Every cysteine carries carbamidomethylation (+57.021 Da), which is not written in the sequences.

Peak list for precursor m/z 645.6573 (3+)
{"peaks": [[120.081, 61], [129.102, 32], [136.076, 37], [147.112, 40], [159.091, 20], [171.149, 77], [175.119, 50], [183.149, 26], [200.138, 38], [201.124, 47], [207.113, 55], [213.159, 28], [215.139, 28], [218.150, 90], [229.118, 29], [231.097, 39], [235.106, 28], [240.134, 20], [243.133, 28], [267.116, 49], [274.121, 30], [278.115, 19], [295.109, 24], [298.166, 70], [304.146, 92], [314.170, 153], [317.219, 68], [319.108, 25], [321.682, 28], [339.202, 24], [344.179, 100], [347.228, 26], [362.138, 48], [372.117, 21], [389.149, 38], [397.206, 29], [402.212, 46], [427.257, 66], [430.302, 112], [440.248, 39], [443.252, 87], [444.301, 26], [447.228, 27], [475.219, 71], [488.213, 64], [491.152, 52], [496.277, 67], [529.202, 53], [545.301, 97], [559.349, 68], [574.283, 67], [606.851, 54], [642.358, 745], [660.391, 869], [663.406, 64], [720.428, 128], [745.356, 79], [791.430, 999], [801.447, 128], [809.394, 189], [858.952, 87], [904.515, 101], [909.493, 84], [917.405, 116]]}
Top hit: VVDLCSAGDNLMTELVAK, probability 0.99
Error: +0.6 ppm
Neutral mass: 1933.950 Da
Stretches of unproven order: V1-D3, C5-A7, G8-D9
Peak annotations: 147.112: y1 | 218.150: y2 | 317.219: y3 | 430.302: y4 | 559.349: y5 | 660.391: y6 | 791.430: y7 | 904.515: y8 | 314.170: b3 | 427.257: b4 | 745.356: b7 | 917.405: b9 | 129.102: y1-H2O | 200.138: y2-H2O | 201.124: y2-NH3 | 171.149: a2 | 213.159: internal LV | 215.139: internal EL-CO | 229.118: internal DL | 231.097: internal TE | 243.133: internal EL | 274.121: internal LC | 319.108: internal CSA | 344.179: internal TEL | 362.138: internal MTE | 389.149: internal DLC | 443.252: internal TELV | 475.219: internal LMTE | 488.213: internal VDLC

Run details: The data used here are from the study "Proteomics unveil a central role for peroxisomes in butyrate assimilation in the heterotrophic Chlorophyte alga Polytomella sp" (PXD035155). The specimen is from Polytomella sp. SAG 198.80. Sample conditions: strain: SAG 198.80; material: cells; medium: HBP medium with butyrate (1 gC/L); time: exponential growth phase. Digested with trypsin. What were the spectra measured on? Q Exactive HF.